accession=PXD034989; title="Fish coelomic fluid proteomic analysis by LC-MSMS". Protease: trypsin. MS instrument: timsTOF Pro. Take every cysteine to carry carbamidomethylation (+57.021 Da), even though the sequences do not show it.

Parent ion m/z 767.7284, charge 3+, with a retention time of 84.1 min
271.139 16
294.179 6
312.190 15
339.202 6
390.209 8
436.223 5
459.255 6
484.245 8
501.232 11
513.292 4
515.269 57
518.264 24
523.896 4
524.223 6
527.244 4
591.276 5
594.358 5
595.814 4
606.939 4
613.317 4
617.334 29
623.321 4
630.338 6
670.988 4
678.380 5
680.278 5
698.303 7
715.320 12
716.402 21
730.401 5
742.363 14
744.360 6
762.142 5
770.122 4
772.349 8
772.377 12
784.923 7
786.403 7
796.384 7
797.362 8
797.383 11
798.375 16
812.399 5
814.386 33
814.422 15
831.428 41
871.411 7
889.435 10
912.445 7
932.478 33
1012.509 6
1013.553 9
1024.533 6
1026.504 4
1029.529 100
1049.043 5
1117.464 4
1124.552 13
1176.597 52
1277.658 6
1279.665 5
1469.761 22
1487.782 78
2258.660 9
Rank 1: GNVLSEDVPLTFPTDVVQGSAR
Estimated confidence: near certain
Modified residues: none
Precursor error: -0.6 ppm
Intensity explained: 68%
Bond coverage: 12 of 21
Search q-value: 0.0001
Precursor neutral mass: 2300.163 Da
Ion assignments: 390.209 is y4, 518.264 is y5, 617.334 is y6, 716.402 is y7, 831.428 is y8, 932.478 is y9, 1029.529 is y10, 515.269 is y10(2+), 1176.597 is y11, 1487.782 is y14, 271.139 is b3, 715.320 is b7, 814.386 is b8, 1024.533 is b10, 1012.509 is y10-NH3, 1469.761 is y14-H2O, 784.923 is y15-H2O(2+), 698.303 is b7-NH3, 796.384 is b8-H2O, 797.362 is b8-NH3, 294.179 is PLT-H2O internal, 312.190 is PLT internal, 459.255 is PLTF internal